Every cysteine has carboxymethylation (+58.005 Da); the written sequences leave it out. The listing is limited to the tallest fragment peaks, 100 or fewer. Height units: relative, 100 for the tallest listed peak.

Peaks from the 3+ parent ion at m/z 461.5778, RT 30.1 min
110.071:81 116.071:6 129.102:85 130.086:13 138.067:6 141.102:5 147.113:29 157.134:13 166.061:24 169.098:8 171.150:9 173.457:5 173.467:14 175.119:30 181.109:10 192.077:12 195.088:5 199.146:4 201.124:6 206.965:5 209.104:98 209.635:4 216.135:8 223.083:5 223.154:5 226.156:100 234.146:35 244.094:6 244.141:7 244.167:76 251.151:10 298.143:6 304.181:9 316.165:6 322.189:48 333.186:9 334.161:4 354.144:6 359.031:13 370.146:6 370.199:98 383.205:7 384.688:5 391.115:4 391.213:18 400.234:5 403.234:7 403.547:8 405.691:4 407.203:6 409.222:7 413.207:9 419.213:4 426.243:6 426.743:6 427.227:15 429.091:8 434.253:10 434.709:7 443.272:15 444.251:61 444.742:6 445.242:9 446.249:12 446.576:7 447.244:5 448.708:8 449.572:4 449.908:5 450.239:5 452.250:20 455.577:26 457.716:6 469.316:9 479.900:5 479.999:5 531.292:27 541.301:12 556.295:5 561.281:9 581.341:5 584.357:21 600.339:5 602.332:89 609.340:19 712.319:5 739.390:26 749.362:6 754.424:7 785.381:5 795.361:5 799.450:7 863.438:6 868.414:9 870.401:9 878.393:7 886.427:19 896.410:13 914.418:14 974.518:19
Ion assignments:
mz,ion
110.071,Imm-H
129.102,y1-H2O
130.086,y1-NH3
138.067,a1
147.113,y1
166.061,b1
195.088,a2
223.083,b2
226.156,y2-H2O
244.167,y2
370.146,b3
448.708,b8-H2O^2
455.577,parent-H2O^3
457.716,b8^2
469.316,y4
561.281,b10-H2O^2
600.339,y11-H2O^2
609.340,y11^2
712.319,b6
795.361,b7-H2O
896.410,b8-H2O
914.418,b8
Interpretation: [Formyl]-HGFREGTTPKPK - likely, 80%
Precursor neutral mass: 1381.712 Da

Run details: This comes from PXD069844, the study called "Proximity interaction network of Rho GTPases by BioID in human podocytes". The sample was sourced from Homo sapiens. Sample conditions: material: immortalized podocytes, streptavidin pulldown; treatment: BioID bait Cdc42; genotype: wild type. The protein sample was treated with trypsin for digestion. For these measurements the instrument was Orbitrap Fusion.